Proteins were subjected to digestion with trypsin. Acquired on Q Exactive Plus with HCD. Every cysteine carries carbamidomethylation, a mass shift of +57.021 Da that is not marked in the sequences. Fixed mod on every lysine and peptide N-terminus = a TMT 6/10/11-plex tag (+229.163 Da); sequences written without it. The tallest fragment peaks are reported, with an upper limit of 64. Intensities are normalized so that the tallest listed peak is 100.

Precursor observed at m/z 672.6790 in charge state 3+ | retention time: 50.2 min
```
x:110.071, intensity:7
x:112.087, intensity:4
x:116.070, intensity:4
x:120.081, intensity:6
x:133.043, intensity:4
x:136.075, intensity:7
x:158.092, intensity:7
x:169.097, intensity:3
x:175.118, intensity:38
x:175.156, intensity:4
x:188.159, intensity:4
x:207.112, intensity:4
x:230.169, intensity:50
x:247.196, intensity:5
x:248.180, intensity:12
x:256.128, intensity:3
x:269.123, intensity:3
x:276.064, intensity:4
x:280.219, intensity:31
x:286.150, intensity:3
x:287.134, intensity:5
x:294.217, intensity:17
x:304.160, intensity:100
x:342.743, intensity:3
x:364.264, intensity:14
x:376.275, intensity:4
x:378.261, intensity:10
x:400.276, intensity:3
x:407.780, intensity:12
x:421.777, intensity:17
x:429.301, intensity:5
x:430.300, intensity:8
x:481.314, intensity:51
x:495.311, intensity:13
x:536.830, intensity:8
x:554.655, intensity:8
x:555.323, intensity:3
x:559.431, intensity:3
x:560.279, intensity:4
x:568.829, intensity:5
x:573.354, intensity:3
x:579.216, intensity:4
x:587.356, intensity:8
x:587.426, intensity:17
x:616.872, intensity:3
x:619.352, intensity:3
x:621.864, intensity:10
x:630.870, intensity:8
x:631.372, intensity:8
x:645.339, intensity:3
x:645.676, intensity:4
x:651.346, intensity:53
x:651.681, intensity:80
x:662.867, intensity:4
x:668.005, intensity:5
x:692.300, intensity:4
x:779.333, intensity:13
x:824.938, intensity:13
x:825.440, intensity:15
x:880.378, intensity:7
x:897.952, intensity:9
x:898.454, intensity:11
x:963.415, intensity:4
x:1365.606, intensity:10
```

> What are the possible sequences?
KPASFM(ox)TSICDER (prob. 99%)

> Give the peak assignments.
304.160 (y2), 651.681 (parent-CH4SO+++ iso1), 651.346 (parent-CH4SO+++), 230.169 (intact tag), 175.118 (y1), 294.217 (b1++), 421.777 (b4++), 587.426 (b1), 495.311 (b5++), 779.333 (y6), 378.261 (b3++), 1365.606 (y12-CH4SO), 158.092 (y1-NH3), 880.378 (y7), 120.081 (imm(F)), 287.134 (y2-NH3), 568.829 (b6++), 579.216 (y4), 133.043 (imm(C(cam))), 662.867 (b8++), 963.415 (y8-CH4SO), 692.300 (y5), 112.087 (imm(R-NH3)), 559.431 (a1), 619.352 (b7++), 286.150 (y2-H2O), 256.128 (internal PAS), 342.743 (b2++)

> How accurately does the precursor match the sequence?
Calculation gives m/z 672.6813, hence an error of -3.5 ppm.

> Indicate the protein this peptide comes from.
ATP-citrate synthase (Acly, Q91V92), residues 826 to 838.